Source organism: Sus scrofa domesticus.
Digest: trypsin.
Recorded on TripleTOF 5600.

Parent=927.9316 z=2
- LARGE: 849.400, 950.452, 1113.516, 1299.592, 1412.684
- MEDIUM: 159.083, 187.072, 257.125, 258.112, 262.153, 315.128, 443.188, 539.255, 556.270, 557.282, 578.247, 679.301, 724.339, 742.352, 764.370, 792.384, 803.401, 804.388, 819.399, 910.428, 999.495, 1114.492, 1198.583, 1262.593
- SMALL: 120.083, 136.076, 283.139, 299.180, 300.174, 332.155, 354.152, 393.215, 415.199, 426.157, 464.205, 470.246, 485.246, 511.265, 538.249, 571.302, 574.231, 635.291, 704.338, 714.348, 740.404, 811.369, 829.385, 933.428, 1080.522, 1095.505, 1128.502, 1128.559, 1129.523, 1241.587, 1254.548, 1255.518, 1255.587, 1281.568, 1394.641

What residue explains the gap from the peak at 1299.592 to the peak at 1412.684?
The two peaks differ by 113.092; this matches leucine or isoleucine (L/I), residue mass 113.084.

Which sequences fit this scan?
DAAGQLWYTGLTNSDSR (0.99)

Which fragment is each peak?
136.076 is Y immonium, 187.072 is b2+, 257.125 is internal-AGQ, 258.112 is b3+, 262.153 is y2+, 315.128 is b4+, 426.157 is b5-NH3+, 443.188 is b5+, 464.205 is y4+, 485.246 is internal-GQLW, 539.255 is b6-NH3+, 556.270 is b6+, 578.247 is y5+, 679.301 is y6+, 724.339 is b7-H2O+, 742.352 is b7+, 792.384 is y7+, 849.400 is y8+, 933.428 is y9-NH3+, 950.452 is y9+, 1095.505 is y10-H2O+, 1113.516 is y10+, 1281.568 is y11-H2O+, 1299.592 is y11+, 1412.684 is y12+